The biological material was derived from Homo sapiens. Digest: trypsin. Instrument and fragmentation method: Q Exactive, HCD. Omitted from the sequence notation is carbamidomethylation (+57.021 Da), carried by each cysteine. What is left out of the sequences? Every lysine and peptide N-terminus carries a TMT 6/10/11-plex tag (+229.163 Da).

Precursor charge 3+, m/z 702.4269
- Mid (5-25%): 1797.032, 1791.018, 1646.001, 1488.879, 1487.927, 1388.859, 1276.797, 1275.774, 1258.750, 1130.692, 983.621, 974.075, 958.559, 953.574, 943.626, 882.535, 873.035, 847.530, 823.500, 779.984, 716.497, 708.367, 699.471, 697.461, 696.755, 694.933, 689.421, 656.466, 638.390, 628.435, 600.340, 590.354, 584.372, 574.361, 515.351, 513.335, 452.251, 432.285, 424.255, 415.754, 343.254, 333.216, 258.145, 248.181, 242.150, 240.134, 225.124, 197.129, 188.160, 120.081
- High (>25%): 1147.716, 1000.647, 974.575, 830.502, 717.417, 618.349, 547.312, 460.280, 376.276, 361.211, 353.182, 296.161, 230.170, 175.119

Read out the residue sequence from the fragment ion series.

Charge 3+ and m/z 702.4269 put the neutral mass of the precursor at 2104.259 Da.

y ladder as read from the C-terminus, with water plus a proton (19.018) as the base:
y1 175.119: +156.101 = R
y 716.497: +541.378 = a stretch that the mass alone does not identify
y 943.626: +227.129 = possibly A + R, or L/I + N, or Q + V
y 1000.647: +57.021 = G
y 1147.716: +147.069 = F
y 1275.774: +128.058 = Q
y 1388.859: +113.085 = L/I
y 1487.927: +99.068 = V
y 1646.001: +158.074 = possibly A + S, or G + T
How far from the last y ion to MH+? 459.27 = possibly E + T, or M + V, after taking off the terminal +229.16

The b ladder begins at 1.007 (a proton) and is read from the N-terminus:
b1 361.211: +360.204 = M with the terminal +229.16
b2 460.280: +99.069 = V
b3 547.312: +87.032 = S
b4 618.349: +71.037 = A
b5 717.417: +99.068 = V
b6 830.502: +113.085 = L/I
b7 958.559: +128.057 = Q

That gives MVSAVLQFG[gap 227.129][gap 541.378]R; these steps do not settle the rest. Read L as L or I.

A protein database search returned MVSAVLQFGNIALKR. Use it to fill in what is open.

NI accounts for the 227.129 gap (calc. 227.127).
ALK[+229.1629] accounts for the 541.378 gap (calc. 541.379).
Peptide mass: 2104.260 Da (calculated).

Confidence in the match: very strong
Ion assignments:
175.119 → y1
716.497 → y4
943.626 → y6
1000.647 → y7
1147.716 → y8
574.361 → y8++
1275.774 → y9
638.390 → y9++
1388.859 → y10
694.933 → y10++
1487.927 → y11
779.984 → y12++
1646.001 → y13
823.500 → y13++
873.035 → y14++
361.211 → b1
460.280 → b2
547.312 → b3
618.349 → b4
717.417 → b5
830.502 → b6
958.559 → b7
515.351 → y2-NH3
628.435 → y3-NH3
699.471 → y4-NH3
983.621 → y7-NH3
1130.692 → y8-NH3
1258.750 → y9-NH3
600.340 → b4-H2O
333.216 → a1
432.285 → a2
590.354 → a4
689.421 → a5
696.755 → parent-NH3+++
240.134 → int(VSA-H2O)
242.150 → int(LQ)
258.145 → int(VSA)
120.081 → immonium F
230.170 → whole tag